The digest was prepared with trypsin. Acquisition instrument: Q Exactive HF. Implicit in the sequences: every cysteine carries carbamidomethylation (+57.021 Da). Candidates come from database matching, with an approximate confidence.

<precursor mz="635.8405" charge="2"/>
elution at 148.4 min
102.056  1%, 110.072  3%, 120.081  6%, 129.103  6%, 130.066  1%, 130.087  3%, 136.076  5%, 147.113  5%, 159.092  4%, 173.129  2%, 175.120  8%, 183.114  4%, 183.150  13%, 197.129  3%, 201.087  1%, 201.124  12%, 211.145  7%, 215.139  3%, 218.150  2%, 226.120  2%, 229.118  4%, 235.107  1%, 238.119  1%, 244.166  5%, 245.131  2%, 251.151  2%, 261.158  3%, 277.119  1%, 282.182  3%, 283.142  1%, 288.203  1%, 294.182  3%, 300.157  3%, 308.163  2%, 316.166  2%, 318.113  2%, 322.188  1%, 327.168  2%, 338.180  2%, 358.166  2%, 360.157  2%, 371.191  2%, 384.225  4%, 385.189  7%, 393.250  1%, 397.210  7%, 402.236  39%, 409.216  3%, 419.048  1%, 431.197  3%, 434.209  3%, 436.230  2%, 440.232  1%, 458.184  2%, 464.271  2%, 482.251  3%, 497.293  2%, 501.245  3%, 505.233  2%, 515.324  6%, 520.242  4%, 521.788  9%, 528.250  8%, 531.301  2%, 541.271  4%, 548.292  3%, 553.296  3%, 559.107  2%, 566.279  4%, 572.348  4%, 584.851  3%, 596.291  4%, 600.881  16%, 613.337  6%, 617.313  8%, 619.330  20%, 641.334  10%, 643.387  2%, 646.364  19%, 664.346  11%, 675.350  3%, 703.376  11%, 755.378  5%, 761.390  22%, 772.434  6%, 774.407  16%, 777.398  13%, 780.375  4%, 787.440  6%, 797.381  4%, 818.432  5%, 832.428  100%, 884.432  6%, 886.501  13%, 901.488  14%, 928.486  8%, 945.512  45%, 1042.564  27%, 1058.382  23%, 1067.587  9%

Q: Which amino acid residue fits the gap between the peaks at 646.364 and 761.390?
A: A difference of 115.026 is observed; it matches aspartate (D), residue mass 115.027.

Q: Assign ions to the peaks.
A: y1 +K at 147.113, y2 +A at 218.150, y4 +PS at 402.236, y5 +L at 515.324, y6 +M at 646.364, y7 +D at 761.390, y8 +A at 832.428, y9 +L at 945.512, y10 +P at 1042.564, y10++ at 521.788, b2 +EV at 229.118, y1-H2O at 129.103, y1-NH3 at 130.087, y4-H2O at 384.225, y9-NH3 at 928.486, b3-H2O at 308.163, a1 at 102.056, a2 at 201.124, internal PL-CO at 183.150, internal VP at 197.129, internal PL at 211.145, internal ML at 245.131, internal PLA at 282.182, internal LAD at 300.157, internal ADM at 318.113, internal DML at 360.157, internal PLAD at 397.210, internal LADM at 431.197, internal PLADM at 528.250, internal PLADML at 641.334

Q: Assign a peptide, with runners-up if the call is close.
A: EVPLADMLPSAK 0.99

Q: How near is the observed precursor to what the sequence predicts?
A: Using the theoretical m/z of 635.8392, one obtains an error of +2.0 ppm.